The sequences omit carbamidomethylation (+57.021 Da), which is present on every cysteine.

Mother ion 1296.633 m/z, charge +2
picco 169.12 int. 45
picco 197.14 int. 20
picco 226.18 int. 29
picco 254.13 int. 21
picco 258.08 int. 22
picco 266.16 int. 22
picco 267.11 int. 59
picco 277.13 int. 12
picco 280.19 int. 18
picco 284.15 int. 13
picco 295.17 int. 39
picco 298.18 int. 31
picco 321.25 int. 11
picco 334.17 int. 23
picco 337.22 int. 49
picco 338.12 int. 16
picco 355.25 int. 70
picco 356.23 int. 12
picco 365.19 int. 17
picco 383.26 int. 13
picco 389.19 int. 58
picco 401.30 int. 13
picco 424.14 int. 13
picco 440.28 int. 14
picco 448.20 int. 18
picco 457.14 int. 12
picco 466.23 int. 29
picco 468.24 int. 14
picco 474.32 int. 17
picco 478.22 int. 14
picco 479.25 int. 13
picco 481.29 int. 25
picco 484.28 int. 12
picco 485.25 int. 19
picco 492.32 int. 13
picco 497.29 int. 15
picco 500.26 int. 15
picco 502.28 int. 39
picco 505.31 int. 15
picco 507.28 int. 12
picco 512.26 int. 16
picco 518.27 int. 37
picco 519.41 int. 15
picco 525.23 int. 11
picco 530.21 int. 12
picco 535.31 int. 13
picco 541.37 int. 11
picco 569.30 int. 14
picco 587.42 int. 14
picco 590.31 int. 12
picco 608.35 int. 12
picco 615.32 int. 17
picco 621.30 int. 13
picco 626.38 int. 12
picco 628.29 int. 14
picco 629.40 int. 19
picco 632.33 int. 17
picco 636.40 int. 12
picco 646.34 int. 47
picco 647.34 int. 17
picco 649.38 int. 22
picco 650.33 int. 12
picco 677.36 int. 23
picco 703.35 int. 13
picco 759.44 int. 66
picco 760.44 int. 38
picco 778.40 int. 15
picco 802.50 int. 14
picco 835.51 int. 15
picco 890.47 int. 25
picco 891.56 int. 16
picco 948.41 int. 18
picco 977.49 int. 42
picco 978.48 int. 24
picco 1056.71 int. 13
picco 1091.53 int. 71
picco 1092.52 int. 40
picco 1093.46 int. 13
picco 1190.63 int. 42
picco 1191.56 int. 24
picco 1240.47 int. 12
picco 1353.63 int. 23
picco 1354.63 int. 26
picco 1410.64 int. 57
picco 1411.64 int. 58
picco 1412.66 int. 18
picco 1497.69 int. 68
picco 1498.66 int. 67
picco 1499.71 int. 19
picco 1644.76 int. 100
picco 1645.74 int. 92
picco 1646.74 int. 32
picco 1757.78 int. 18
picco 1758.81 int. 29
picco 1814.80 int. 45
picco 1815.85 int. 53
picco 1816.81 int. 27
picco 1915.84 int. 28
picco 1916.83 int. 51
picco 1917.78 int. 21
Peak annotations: y14 (1644.76); y14+i (1645.74); y9 (1091.53); y13 (1497.69); y13+i (1498.66); y6 (759.44); a2 (267.11); y3 (389.19); y12+i (1411.64); y12 (1410.64); y16+i (1815.85); y5 (646.34); y16 (1814.80); y8 (977.49); y10 (1190.63); y9+i (1092.52); b2 (295.17); y6+i (760.44); y4 (518.27); y2 (226.18); y17 (1915.84); y7 (890.47); b4 (481.29); y10+i (1191.56); y8+i (978.48); b6 (677.36); y11 (1353.63); a6 (649.38); y5-NH3 (629.40); y15 (1757.78); b9 (948.41); y5+i (647.34); y7+i (891.56); b8 (835.51); y4-H2O (500.26); y4+i (519.41); b7 (778.40); y5-H2O (628.29); b3 (424.14); y19^2 (1056.71); b2-H2O (277.13)
Leading candidate: FFEGPVTGIFSGYVNSMLQEYAK[+8.0142], probability 99%
Mods: a heavy SILAC label on K23
Chemical formula: C115[13C]6H174N24[15N]2O35S
Intensity explained: 57%
Bond coverage: 19 of 22
Protein: Exportin-2 (CSE1L, P55060)
Location: 396-418
Residues whose order the peaks leave open: P5-V6, A22-K23

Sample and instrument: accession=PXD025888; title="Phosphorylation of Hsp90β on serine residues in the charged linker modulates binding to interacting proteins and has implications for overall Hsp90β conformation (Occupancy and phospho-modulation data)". Origin (species): Homo sapiens. Source instrument: Orbitrap Fusion. The fragment scans are low resolution (about ±0.5 m/z).